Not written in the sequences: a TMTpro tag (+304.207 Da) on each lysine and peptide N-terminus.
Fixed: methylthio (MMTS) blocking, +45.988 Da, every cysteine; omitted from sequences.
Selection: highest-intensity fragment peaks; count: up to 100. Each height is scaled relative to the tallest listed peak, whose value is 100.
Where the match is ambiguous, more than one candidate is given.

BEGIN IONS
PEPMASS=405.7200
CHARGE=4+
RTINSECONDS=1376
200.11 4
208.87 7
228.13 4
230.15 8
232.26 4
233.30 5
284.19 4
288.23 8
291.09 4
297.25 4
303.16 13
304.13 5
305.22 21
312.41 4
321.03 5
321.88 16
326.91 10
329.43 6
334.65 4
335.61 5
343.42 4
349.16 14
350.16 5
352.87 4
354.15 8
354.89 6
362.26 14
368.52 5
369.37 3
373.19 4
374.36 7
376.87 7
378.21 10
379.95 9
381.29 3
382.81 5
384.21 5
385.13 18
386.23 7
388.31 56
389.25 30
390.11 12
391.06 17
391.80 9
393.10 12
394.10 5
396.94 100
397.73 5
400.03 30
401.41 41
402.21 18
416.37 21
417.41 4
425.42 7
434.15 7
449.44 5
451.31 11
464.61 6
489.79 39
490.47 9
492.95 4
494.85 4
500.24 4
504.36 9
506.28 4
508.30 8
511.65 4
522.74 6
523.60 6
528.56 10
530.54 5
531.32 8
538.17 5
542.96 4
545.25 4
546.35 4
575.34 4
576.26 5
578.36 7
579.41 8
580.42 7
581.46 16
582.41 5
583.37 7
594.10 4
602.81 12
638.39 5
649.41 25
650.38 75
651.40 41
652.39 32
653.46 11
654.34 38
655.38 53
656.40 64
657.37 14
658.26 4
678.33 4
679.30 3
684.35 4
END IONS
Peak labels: 303.16 y2 +QR | 416.37 y3 +L | 545.25 y4 +E | 321.88 y5^2 +P | 349.16 y9^3 | 576.26 b3 +EAA | 489.79 b7^2 | 602.81 b9^2 +PE | 401.41 precursor-H2O^4 | 417.41 y3 isotope
Potential peptides:
- EAAHHAGPELQR: probable
PTMs: only the fixed ones
Monoisotopic mass: 1618.8500 Da
Precursor error: +0.5 ppm
Share of listed intensity explained: 13%
Backbone bonds with an ion: 5 of 11
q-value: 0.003
From protein: Sodium bicarbonate cotransporter 3 (SLC4A7, Q9Y6M7)
Neutral mass: 1618.851 Da

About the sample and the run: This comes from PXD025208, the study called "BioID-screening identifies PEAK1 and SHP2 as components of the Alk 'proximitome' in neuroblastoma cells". The specimen is from Homo sapiens. The sample: strain: neuroblastoma cell line expressing inducible ALK-BirA*; material: cells; extract: streptavidin pull-down of biotinylated proteins. The proteins were cleaved with trypsin. MS instrument: Orbitrap Fusion Lumos | fragmentation: CID. Fragment m/z values are accurate only to about 0.5.